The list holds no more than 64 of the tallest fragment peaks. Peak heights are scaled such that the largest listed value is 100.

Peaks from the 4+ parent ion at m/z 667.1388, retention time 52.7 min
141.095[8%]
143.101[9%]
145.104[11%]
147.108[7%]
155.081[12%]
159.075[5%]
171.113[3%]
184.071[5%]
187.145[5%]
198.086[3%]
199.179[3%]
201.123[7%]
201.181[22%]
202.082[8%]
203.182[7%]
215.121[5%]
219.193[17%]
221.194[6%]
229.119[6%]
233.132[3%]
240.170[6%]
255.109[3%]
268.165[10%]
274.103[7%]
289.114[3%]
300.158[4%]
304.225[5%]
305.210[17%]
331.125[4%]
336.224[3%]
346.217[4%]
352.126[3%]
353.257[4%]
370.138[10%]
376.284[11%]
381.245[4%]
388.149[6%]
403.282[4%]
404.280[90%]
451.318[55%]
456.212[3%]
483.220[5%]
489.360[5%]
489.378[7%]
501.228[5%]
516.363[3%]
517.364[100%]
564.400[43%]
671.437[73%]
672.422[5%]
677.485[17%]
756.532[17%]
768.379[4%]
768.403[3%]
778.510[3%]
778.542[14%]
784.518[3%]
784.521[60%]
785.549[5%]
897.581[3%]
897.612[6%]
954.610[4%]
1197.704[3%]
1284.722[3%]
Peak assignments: 155.081 -> internal PG | 159.075 -> internal SA | 171.113 -> internal GL | 184.071 -> internal SN-H2O | 201.123 -> internal DL-CO | 202.082 -> internal SN | 229.119 -> internal DL | 268.165 -> internal LPG | 274.103 -> internal SAD | 289.114 -> internal SSN | 305.210 -> intact tag | 331.125 -> internal GSAD | 376.284 -> a1 | 404.280 -> b1 | 451.318 -> y1 | 517.364 -> b2 | 564.400 -> y2 | 671.437 -> b4 | 677.485 -> y3 | 756.532 -> a5 | 784.521 -> b5 | 897.612 -> b6
Ranked matches:
1. [iTRAQ8plex]-VLPGLIGGSADLASSNMTLLK[iTRAQ8plex] [uncertain, 50%]
2. [iTRAQ8plex]-VLPGLLGGSADLASSNMTLLK[iTRAQ8plex] [uncertain, 50%]
I/L variants: identical fragment masses.
Neutral mass: 2664.526 Da

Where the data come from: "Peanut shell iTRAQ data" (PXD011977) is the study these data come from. This one is from Arachis hypogaea. Proteomic identification and quantitation of peanut shells under different treatment conditions. Samples were iTRAQ-labelled, pooled into two multiplexed sets, and each set was separated into high-pH reversed-phase fractions analysed by LC-MS/MS. Sample details: run type: fraction series; material: shell; extract: high-pH reversed-phase peptide fraction; itraq channels: mixed treatment conditions. Digestion of the proteins employed trypsin. Spectrometer: TripleTOF 5600.